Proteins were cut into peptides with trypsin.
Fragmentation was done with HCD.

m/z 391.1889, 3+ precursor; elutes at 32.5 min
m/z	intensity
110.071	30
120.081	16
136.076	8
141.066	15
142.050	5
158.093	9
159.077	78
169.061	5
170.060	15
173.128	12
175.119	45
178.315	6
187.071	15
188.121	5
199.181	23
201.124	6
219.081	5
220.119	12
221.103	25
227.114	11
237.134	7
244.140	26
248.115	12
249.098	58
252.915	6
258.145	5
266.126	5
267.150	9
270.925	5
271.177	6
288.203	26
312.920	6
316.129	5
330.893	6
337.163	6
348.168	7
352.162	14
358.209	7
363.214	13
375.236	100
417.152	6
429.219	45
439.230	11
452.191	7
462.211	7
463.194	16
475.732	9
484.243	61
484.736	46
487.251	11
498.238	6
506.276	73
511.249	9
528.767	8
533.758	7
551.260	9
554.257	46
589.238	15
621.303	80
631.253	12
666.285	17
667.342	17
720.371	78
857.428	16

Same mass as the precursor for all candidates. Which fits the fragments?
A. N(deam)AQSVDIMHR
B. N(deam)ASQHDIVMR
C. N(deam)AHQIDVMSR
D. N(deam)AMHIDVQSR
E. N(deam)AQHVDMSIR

E; N(deam)AQHVDMSIR. b and y ions matched in the spectrum: 5 for A, 3 for B, 5 for C, 3 for D and 14 for E.

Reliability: very strong
Assigned peaks:
- y1, 175.119
- y2, 288.203
- y3, 375.236
- y3++, 188.121
- y4, 506.276
- y5, 621.303
- y6, 720.371
- y7, 857.428
- y7++, 429.219
- y9++, 528.767
- b2, 187.071
- b4, 452.191
- b5, 551.260
- b6, 666.285
- y1-NH3, 158.093
- y2-NH3, 271.177
- y3-NH3, 358.209
- y8-H2O++, 484.243
- y8-NH3++, 484.736
- b2-H2O, 169.061
- a2, 159.077
- int. SI-CO, 173.128
- int. SI, 201.124
- int. MS, 219.081
- int. HV, 237.134
- int. QH, 266.126
- int. AQH, 337.163
- int. HVD, 352.162
- imm H, 110.071